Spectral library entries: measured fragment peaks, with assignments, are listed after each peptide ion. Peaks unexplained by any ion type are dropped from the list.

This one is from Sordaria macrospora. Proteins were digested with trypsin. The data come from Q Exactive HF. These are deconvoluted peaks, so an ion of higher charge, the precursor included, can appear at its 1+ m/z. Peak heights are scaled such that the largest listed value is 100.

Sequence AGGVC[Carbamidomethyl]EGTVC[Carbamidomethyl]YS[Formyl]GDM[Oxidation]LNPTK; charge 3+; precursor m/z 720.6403
186.088 12 b3
248.162 15 y2
257.161 24 a4
285.156 13 b4
290.081 17 internal-C[Carbamidomethyl]E
296.107 27 internal-C[Carbamidomethyl]Y-28
324.104 9 internal-C[Carbamidomethyl]Y
327.203 12 y3-18
345.214 100 y3
347.102 15 internal-C[Carbamidomethyl]EG
442.236 11 y4-17
445.187 9 b5
459.257 36 y4
572.342 15 y5
574.228 12 b6
714.289 50 b8-18
732.300 22 b8
813.358 34 b9-18
827.427 15 y8-64
831.364 15 b9
891.430 23 y8
942.455 29 y9-64
973.387 11 b10-18
988.447 9 y9-18
1006.456 49 y9
1105.517 21 y10-64
1169.521 31 y10
1329.547 12 y11
Match confidence: fairly high